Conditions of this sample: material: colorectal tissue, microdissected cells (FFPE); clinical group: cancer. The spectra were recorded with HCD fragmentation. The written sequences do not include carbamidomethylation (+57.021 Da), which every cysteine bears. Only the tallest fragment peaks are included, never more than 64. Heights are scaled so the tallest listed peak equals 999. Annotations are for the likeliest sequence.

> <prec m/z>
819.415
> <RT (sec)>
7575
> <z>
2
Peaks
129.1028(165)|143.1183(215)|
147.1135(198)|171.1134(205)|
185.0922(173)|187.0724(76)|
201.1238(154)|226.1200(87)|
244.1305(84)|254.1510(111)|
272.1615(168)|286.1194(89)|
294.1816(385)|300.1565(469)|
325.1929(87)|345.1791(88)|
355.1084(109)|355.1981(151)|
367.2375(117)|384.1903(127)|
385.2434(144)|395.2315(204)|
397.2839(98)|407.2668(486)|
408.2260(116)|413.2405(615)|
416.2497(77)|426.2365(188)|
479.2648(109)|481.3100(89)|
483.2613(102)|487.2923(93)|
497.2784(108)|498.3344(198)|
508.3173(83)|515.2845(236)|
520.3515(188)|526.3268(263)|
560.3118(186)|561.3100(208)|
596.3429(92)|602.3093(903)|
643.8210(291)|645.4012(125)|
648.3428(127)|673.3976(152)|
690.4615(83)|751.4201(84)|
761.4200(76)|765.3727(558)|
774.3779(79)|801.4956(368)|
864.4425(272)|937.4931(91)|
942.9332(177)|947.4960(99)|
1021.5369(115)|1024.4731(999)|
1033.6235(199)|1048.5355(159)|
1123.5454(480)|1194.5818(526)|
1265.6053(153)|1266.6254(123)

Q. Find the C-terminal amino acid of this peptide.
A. The residue is cysteine (C).

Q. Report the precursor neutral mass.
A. Using (m/z − 1.00728) × 2, the mass is 1636.815 Da.

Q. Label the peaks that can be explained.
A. y8 = 1024.47; y5 = 602.31; y6 = 765.37; y10 = 1194.58; y9 = 1123.55; y7 = 864.44; b6 = 515.28; a2 = 143.12; b2 = 171.11; b5-18 = 426.24; b3 = 272.16; b4-18 = 355.20; b3-18 = 254.15; b6-18 = 497.28; a6 = 487.29; b7-18 = 596.34; internal-TTAA = 345.18; internal-TAA-18 = 226.12; internal-TAA = 244.13; b8 = 774.38

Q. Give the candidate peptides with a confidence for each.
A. GITTAAVCVYPARVC 99%

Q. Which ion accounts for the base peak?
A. The peak at m/z 1024.4731 is assigned to y8, which represents the last 8 residues (CVYPARVC), charge 1+.

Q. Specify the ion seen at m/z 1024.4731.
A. m/z: 1024.4731 | Ion: y8 | Description: the last 8 residues (CVYPARVC), charge 1+

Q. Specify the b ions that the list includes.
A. b2, b3, b6 and b8.

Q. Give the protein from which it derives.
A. Deoxyribose-phosphate aldolase (DERA, Q9Y315), residues 93 to 107.